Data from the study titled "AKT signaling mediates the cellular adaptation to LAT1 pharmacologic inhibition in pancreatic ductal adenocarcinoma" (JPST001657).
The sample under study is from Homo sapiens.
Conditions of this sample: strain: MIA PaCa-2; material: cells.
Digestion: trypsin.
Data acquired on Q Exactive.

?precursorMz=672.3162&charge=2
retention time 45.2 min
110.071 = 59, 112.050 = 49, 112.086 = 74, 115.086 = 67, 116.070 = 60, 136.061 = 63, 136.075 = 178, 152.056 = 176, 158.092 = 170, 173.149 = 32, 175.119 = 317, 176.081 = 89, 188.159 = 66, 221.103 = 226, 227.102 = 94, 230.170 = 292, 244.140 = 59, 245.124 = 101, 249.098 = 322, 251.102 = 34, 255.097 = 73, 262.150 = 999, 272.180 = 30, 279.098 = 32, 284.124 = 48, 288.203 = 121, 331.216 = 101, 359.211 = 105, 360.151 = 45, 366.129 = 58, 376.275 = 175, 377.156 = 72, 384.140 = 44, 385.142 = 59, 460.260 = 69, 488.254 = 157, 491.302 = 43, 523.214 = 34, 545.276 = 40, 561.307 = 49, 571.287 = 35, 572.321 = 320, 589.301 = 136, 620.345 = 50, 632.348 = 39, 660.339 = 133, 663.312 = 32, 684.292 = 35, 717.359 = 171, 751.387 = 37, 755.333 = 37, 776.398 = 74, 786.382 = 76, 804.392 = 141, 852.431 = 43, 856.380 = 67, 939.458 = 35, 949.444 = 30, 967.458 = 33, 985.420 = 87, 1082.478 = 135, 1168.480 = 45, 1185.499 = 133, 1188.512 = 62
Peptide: (+229.16)-EETAGSYDSR
Match probability: 99%
Other contenders: none found
PTMs: a TMT 6/10/11-plex tag on the N-terminus
Formula: C52[13C]4H87N14[15N]O23
Theoretical neutral mass: 1342.6204 Da
Bonds covered: 9 of 9
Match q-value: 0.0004
Source protein: Protein diaphanous homolog 1 (DIAPH1, O60610)
Neutral mass: 1342.618 Da
Order not fixed by the main ion series: none
Labelled peaks: 112.086 = Imm-R-NH3, 136.075 = Imm-Y, 158.092 = y1-NH3+, 175.119 = y1+, 230.170 = tag ion, 244.140 = y2-H2O+, 245.124 = y2-NH3+, 251.102 = internal SY, 262.150 = y2+, 279.098 = internal YD, 331.216 = a1+, 359.211 = b1+, 360.151 = y3-NH3+, 366.129 = internal SYD, 460.260 = a2+, 488.254 = b2+, 523.214 = y4-NH3+, 561.307 = a3+, 571.287 = b3-H2O+, 589.301 = b3+, 632.348 = a4+, 660.339 = b4+, 663.312 = prec-H2O++, 684.292 = y6+, 717.359 = b5+, 755.333 = y7+, 776.398 = a6+, 786.382 = b6-H2O+, 804.392 = b6+, 856.380 = y8+, 939.458 = a7+, 949.444 = b7-H2O+, 967.458 = b7+, 985.420 = y9+, 1082.478 = b8+